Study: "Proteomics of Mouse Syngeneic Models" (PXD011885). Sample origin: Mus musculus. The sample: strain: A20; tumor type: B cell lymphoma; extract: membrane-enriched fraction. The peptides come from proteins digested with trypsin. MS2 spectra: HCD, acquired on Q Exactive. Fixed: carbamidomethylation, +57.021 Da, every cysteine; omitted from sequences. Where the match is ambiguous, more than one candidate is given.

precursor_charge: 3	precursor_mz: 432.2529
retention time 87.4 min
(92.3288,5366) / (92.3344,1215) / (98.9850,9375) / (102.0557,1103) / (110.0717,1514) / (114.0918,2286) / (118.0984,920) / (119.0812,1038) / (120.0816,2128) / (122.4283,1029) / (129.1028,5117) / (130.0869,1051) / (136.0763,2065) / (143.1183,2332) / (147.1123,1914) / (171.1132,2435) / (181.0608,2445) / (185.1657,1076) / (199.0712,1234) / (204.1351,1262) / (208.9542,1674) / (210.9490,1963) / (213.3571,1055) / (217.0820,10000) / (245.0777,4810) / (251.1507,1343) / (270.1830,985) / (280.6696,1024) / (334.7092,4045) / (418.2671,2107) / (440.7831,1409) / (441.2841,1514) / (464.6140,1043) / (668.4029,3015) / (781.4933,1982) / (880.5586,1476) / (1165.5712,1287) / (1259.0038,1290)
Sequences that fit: {"DEAVVLHLTLGK": "almost certain"}
Share of listed intensity explained: 49% | Cleavages seen: 7 of 11 | Protein: HEAT repeat-containing protein 1 (Heatr1, G3X9B1) | Position in protein: 1055-1066 | Organism: Mus musculus | Observed mass: 1293.737 Da
Identified fragments: {"102.0557": "imm. E", "110.0717": "imm. H", "129.1028": "y(1)-H2O", "130.0869": "y(1)-NH3", "147.1123": "y(1)", "204.1351": "y(2)", "217.0820": "a(2)", "245.0777": "b(2)", "270.1830": "AVV internal", "334.7092": "y(6) 2+", "418.2671": "y(4)", "440.7831": "y(8) 2+", "441.2841": "y(8) 2+ iso1", "668.4029": "y(6)", "781.4933": "y(7)", "880.5586": "y(8)"}